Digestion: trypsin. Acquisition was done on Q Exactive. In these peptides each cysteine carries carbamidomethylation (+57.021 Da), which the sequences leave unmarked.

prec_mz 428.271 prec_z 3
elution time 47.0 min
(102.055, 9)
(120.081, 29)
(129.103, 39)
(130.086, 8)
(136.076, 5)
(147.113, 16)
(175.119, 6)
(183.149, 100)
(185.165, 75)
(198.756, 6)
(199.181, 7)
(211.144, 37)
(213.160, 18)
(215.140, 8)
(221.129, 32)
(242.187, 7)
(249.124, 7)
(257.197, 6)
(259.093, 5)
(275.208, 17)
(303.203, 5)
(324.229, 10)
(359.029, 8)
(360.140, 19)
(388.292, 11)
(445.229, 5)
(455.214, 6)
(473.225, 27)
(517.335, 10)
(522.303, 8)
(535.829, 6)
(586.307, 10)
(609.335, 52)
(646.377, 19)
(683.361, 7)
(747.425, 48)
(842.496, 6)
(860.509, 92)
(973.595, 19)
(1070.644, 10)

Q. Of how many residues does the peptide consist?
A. A total of 11 residues.

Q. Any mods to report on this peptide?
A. No, there is none to report.

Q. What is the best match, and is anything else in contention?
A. VLPILTEEIKK (almost certain, 99%)

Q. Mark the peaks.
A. [(147.113, "y_1"), (275.208, "y_2"), (388.292, "y_3"), (517.335, "y_4"), (646.377, "y_5"), (747.425, "y_6"), (860.509, "y_7"), (973.595, "y_8"), (1070.644, "y_9"), (535.829, "y_9++"), (213.160, "b_2"), (129.103, "y_1-H2O"), (130.086, "y_1-NH3"), (257.197, "y_2-H2O"), (842.496, "y_7-H2O"), (185.165, "a_2"), (183.149, "LP-CO internal"), (211.144, "LP internal"), (215.140, "LT internal"), (242.187, "IK internal"), (259.093, "EE internal"), (324.229, "LPI internal"), (360.140, "TEE internal"), (473.225, "LTEE internal"), (683.361, "PILTEE internal"), (102.055, "Imm-E")]

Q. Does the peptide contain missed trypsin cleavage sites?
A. 1 skipped, after K10.

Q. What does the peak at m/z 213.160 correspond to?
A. m/z 213.160 = b_2; the first 2 residues (VL), charge 1+.